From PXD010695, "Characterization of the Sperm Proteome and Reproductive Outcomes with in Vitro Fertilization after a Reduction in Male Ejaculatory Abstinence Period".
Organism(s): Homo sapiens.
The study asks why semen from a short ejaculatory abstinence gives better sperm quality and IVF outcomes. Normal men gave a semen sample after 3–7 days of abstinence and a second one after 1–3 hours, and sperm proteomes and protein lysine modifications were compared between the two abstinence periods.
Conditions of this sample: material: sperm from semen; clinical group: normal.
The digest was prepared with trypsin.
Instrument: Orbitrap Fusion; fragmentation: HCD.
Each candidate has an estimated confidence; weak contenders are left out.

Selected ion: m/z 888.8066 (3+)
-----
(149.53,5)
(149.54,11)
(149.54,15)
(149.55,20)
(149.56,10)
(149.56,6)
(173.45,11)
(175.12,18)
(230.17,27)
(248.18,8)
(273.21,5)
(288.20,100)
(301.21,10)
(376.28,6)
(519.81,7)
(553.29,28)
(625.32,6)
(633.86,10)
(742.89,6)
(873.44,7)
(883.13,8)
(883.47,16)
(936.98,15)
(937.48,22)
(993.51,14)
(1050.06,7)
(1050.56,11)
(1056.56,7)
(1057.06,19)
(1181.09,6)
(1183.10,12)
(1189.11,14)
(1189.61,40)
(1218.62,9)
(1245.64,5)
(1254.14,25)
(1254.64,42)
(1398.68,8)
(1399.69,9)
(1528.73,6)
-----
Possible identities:
* [+229.1629]-AHDQK[+229.1629]VEGC[+57.0215]FNQLLYDIR 0.99
Formula: C112[13C]8H188N30[15N]2O34S | Theoretical neutral mass: 2663.3896 Da | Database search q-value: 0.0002 | Protein: Tetraspanin-1 (TSPAN1, O60635) | Location: 192-209 | Organism: Homo sapiens
Labelled peaks:
175.12  y1
230.17  tag ion
273.21  a1
288.20  y2
301.21  b1
519.81  b5²⁺
553.29  b3
633.86  b7²⁺
883.13  precursor-NH3³⁺
883.47  precursor-NH3³⁺ M+1
936.98  b12²⁺
937.48  b12²⁺ M+1
993.51  b13²⁺
1050.06  b14²⁺
1050.56  b14²⁺ M+1
1056.56  y15²⁺
1189.11  b16²⁺
1245.64  b17²⁺
1398.68  y11
1399.69  y11 M+1